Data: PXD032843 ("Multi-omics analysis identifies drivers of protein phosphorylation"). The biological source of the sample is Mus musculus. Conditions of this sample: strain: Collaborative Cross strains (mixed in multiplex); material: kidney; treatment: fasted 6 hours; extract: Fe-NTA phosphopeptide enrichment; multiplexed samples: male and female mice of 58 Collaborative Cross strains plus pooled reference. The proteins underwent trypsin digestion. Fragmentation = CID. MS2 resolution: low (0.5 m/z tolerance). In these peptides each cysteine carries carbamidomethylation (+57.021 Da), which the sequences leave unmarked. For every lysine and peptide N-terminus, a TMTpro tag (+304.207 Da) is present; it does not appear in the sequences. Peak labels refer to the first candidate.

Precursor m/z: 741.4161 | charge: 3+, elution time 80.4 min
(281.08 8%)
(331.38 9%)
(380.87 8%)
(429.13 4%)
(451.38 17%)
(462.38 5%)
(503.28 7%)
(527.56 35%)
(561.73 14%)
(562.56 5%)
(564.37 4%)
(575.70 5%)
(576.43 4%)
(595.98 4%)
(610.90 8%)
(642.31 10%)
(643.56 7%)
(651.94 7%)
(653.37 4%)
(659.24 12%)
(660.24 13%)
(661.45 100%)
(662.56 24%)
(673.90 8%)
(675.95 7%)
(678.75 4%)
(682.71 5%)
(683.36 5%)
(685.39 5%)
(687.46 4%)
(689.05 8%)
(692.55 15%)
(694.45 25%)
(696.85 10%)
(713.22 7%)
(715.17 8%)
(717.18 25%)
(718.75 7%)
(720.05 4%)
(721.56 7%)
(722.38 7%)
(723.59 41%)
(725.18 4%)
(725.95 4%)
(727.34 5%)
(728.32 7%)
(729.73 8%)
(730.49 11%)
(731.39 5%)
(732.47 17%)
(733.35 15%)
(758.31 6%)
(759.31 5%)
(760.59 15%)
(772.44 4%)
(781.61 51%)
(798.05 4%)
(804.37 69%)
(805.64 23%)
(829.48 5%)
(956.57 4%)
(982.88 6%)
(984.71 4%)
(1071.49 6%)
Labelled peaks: 451.38 y1 +K, 564.37 y2 +L, 661.45 y3 +P, 331.38 y3 2+, 760.59 y4 +V, 956.57 y6 +PV, 527.56 y7 2+ +P, 610.90 y8 2+ +S[+79.9663], 804.37 b5, 781.61 b12 2+, 1071.49 b8-H3PO4, 662.56 y3 isotope
Best hit: EAEVAPTS[+79.9663]PPVVPLK
ID confidence: 98%
Chemical formula: C86[13C]14H167N18[15N]4O31P
Precursor mass error: +0.4 ppm
Intensity explained: 43%
Backbone bonds with an ion: 8 of 14
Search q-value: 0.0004
Protein match: KAT8 regulatory NSL complex subunit 1 (Kansl1, Q80TG1)
Protein positions: 1006-1020
Organism: Mus musculus
Order not shown by the fragments: E1-A5, P6-T7, P10-V11